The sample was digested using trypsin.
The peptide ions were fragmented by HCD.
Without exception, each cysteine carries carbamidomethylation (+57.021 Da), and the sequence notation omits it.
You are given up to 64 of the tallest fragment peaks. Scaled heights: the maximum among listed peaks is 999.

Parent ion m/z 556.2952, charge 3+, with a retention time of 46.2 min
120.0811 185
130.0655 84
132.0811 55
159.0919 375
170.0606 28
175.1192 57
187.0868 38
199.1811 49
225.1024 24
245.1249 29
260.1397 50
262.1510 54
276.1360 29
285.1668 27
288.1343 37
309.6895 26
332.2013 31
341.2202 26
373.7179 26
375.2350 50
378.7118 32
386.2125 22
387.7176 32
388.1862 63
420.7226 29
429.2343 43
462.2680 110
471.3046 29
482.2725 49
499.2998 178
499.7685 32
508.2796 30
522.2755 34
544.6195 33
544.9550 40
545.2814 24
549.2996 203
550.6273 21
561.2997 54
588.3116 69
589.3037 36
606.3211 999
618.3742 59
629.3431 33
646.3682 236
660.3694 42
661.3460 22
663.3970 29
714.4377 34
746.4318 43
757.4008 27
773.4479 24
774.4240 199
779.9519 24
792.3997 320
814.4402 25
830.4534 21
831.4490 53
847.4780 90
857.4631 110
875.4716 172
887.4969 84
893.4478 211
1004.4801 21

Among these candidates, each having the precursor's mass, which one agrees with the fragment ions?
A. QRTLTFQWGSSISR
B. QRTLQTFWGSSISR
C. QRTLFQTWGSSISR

Best fit: C
b and y ions matched: 11 for A, 11 for B and 15 for C.

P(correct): 99%
Fragment assignments:
y1	175.1192
y2	262.1510
y3	375.2350
y4	462.2680
y5	549.2996
y6	606.3211
y7	792.3997
y8	893.4478
b2	285.1668
b3	386.2125
b4	499.2998
b5	646.3682
b6	774.4240
b6 2+	387.7176
b7	875.4716
y2-NH3	245.1249
y6-H2O	588.3116
y7-NH3 2+	388.1862
y9-NH3	1004.4801
b4-NH3	482.2725
b5-NH3	629.3431
b6-NH3	757.4008
b6-H2O 2+	378.7118
b7-H2O	857.4631
b7-H2O 2+	429.2343
b8-H2O 2+	522.2755
a4	471.3046
a5	618.3742
a6	746.4318
a7	847.4780
int(TW-CO)	260.1397
int(FQ)	276.1360
int(TW)	288.1343
F immonium	120.0811
W immonium	159.0919